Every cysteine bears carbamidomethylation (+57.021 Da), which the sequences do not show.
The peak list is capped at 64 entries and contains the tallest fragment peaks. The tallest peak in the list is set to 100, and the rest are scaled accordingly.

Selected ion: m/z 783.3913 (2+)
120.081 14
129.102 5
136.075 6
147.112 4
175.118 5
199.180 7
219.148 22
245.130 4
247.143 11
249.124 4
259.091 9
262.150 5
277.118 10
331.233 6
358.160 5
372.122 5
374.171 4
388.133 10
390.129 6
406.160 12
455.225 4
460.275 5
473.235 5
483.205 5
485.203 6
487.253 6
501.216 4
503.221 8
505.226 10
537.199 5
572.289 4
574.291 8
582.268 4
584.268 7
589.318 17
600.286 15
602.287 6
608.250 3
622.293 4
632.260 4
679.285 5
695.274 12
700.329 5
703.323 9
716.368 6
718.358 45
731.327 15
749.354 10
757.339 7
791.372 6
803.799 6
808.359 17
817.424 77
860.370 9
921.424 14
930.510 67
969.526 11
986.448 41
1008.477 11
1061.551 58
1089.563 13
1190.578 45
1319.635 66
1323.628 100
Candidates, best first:
1) VFEEMLVEEEIAK: 0.99
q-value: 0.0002 | Precursor neutral mass: 1564.768 Da | Residues the ladder does not order: V1-F2, I11-A12
Fragment annotation:
ion	m/z
Imm-F	120.081
y1-H2O	129.102
y1	147.112
a2	219.148
internal ML	245.130
b2	247.143
internal FE-CO	249.124
internal EE	259.091
internal FE	277.118
y3	331.233
internal VEE	358.160
internal EEM-H2O	372.122
internal EML	374.171
internal EEE	388.133
internal EEM	390.129
internal FEE	406.160
y4	460.275
internal EEEI	501.216
b4	505.226
internal FEEM	537.199
y5-NH3	572.289
y5	589.318
y6	718.358
b6	749.354
y7	817.424
y8	930.510
y9	1061.551
y11	1319.635

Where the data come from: Sampled organism(s): Polytomella sp. SAG 198.80. Experimental condition: strain: SAG 198.80; material: cells; medium: HBP medium with butyrate (1 gC/L); time: exponential growth phase. Proteolysis was carried out with trypsin. Analysis was carried out on Q Exactive HF.